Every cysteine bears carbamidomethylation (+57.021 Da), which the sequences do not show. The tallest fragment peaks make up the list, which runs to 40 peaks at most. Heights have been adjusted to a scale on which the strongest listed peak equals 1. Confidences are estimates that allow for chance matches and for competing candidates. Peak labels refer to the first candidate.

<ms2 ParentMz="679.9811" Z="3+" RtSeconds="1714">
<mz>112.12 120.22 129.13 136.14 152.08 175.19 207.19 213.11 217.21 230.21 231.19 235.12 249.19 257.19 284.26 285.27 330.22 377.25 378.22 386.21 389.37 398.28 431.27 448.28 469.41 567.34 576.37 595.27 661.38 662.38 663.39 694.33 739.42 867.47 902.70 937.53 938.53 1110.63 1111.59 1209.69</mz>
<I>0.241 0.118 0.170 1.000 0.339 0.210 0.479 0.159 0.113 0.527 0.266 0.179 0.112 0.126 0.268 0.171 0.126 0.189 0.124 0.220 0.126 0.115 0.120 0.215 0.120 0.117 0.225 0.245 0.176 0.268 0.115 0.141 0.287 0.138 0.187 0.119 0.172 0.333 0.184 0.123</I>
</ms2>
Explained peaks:
- y1 +R, 175.19
- y3 +AM, 377.25
- y4 +A, 448.28
- y5 +Q, 576.37
- y6 +Y, 739.42
- y7 +Q, 867.47
- y8 +A, 938.53
- y10 +TA, 1110.63
- y11 +V, 1209.69
- y16^2+, 902.70
- b2 +YA, 235.12
- y4-17, 431.27
- b2-18, 217.21
- a2, 207.19
- Imm-Y, 136.14
- y10 isotope, 1111.59
Assignment: YAPDMNHVTAAQYQAAMR
Confidence: 99%
Other possibilities: -
Elemental formula: C87H132N26O27S2; Monoisotopic mass: 2036.9197 Da; Intensity explained: 48%; Bond coverage: 10 of 17; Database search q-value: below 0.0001; Protein: Cytochrome bd-II ubiquinol oxidase subunit 1 (appC, P26459); Precursor neutral mass: 2036.921 Da

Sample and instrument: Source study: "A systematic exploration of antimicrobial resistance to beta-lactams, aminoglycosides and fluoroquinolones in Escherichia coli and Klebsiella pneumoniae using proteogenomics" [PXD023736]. Source organism: Escherichia coli. Recorded for this sample: material: cell pellet; medium: Mueller-Hinton II broth; time: overnight culture. Digestion protease: trypsin. MS instrument: Orbitrap Fusion Lumos | fragmentation: HCD. Fragments were measured at unit resolution, so match them within 0.5 m/z.